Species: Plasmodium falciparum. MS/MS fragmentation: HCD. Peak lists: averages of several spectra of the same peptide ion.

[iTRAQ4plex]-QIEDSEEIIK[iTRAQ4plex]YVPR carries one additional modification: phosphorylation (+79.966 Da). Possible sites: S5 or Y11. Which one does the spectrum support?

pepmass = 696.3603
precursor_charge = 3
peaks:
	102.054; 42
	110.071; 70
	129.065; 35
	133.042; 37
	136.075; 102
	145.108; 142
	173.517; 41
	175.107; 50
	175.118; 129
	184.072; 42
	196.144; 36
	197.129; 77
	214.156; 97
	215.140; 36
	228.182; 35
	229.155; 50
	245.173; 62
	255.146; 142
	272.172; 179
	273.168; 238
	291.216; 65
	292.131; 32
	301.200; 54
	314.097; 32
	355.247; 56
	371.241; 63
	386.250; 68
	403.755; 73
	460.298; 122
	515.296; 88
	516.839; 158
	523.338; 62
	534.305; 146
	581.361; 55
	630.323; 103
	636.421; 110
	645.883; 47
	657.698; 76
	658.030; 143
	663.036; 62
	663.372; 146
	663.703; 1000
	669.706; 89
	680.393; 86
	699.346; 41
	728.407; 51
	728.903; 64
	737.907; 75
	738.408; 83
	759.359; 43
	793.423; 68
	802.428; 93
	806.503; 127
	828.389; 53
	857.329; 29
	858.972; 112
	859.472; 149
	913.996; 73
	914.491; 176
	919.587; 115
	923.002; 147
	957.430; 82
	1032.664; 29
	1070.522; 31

S5 is the modified position, so the peptide reads [iTRAQ4plex]-QIEDS[Phospho]EEIIK[iTRAQ4plex]YVPR. The assignment to S5 agrees with y7++ at 516.839, y4 at 534.305 and y5 at 806.503, while the assignment to Y11 does not.

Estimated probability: 99%
Assigned peaks: 175.118 y1; 272.172 y2; 371.241 y3; 534.305 y4; 806.503 y5; 403.755 y5++; 919.587 y6; 460.298 y6++; 1032.664 y7; 516.839 y7++; 581.361 y8++; 645.883 y9++; 273.168 b1; 386.250 b2; 515.296 b3; 630.323 b4; 255.146 y2-NH3; 680.393 y10-H3PO4++; 737.907 y11-H3PO4++; 802.428 y12-H3PO4++; 858.972 y13-H3PO4++; 699.346 b5-H3PO4; 828.389 b6-H3PO4; 957.430 b7-H3PO4; 1070.522 b8-H3PO4; 728.407 b10-H3PO4++; 859.472 b12-H3PO4++; 245.173 a1; 663.703 p-H3PO4+++; 197.129 int. VP; 102.054 imm(E); 136.075 imm(Y); 145.108 tag ion; 728.903 b10-H3PO4++ M+1; 738.408 y11-H3PO4++ M+1